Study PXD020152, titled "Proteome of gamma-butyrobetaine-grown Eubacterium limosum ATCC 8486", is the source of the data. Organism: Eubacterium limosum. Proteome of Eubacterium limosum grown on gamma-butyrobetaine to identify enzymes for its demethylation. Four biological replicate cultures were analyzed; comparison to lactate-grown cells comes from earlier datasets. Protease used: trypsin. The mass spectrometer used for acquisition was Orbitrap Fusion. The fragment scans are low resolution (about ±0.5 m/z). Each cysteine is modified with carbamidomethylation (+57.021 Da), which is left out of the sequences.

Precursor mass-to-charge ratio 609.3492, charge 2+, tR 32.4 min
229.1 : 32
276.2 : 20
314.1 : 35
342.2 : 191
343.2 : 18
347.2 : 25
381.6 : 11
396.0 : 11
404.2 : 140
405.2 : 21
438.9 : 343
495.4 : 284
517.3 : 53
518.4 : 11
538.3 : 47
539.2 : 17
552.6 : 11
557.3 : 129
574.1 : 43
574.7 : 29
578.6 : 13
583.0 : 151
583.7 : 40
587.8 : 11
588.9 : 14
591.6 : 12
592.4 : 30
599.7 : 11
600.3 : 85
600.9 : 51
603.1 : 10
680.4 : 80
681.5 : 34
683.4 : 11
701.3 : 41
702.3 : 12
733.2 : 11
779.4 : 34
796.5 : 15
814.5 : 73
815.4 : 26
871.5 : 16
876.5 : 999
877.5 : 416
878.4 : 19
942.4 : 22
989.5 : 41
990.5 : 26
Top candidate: LDIPVYLGATR - 99%
Mass error: +1.9 ppm; Backbone bonds with an ion: 8 of 10; Stretches of unproven order: L1-D2, T10-R11
Fragment assignments:
mz,ion
276.2,y2
347.2,y3
404.2,y4
517.3,y5
680.4,y6
779.4,y7
876.5,y8
438.9,y8²⁺
989.5,y9
495.4,y9²⁺
229.1,b2
342.2,b3
538.3,b5
701.3,b6
814.5,b7
871.5,b8
942.4,b9
683.4,b6-H2O
796.5,b7-H2O
314.1,a3
600.3,prec-H2O²⁺
405.2,y4 isotope
518.4,y5 isotope
539.2,b5 isotope
681.5,y6 isotope
702.3,b6 isotope
815.4,b7 isotope
877.5,y8 isotope
990.5,y9 isotope